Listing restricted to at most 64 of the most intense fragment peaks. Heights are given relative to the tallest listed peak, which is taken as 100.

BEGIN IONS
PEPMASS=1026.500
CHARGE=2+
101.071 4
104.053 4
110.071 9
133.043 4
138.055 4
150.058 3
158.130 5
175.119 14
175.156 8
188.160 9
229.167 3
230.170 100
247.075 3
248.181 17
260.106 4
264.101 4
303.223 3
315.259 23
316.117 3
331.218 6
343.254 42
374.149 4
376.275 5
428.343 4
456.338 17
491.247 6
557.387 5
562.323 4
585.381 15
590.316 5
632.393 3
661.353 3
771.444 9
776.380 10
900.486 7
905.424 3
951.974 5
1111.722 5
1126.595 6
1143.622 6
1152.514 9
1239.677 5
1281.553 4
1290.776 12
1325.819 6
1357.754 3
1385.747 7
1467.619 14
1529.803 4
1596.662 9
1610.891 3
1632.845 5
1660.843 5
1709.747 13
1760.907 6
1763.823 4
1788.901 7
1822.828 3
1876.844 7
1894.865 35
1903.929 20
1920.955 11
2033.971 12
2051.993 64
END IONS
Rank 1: (tmt)-LLEGEESRLESGMQNM
Confidence in the match: 99%
Lower-ranked matches: -
Modified residues: a TMT 6/10/11-plex tag on the N-terminus
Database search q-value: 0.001
Protein's organism: Homo sapiens
Peptide ends: one end was not made by the enzyme
Residues the ladder does not order: G4-E5, S7-R8, L9-E10, S11-G12
Explained peaks: y(1)+ 150.058; y(2)+ 264.101; y(10)+ 1152.514; y(11)+ 1281.553; y(13)+ 1467.619; y(14)+ 1596.662; y(15)+ 1709.747; b(1)+ 343.254; b(2)+ 456.338; b(3)+ 585.381; b(5)+ 771.444; b(6)+ 900.486; b(8)+ 1143.622; b(10)+ 1385.747; b(12)+ 1529.803; b(13)+ 1660.843; b(14)+ 1788.901; b(15)++ 951.974; y(2)-NH3+ 247.075; y(3)-H2O+ 374.149; b(8)-NH3+ 1126.595; b(9)-NH3+ 1239.677; a(1)+ 315.259; a(2)+ 428.343; a(3)+ 557.387; a(10)+ 1357.754; a(13)+ 1632.845; a(14)+ 1760.907; prec+ 2051.993; immonium Q 101.071; immonium M 104.053; cleaved tag 230.170

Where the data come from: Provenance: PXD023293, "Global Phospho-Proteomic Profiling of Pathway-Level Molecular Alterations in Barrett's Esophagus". Species of origin: Homo sapiens. The sample: material: esophageal biopsy; multiplexed: Barrett's esophagus, paired adjacent normal and non-Barrett's control biopsies. Enzymatic digestion was performed using trypsin. The instrument was Q Exactive HF-X. These are deconvoluted peaks, so an ion of higher charge, the precursor included, can appear at its 1+ m/z.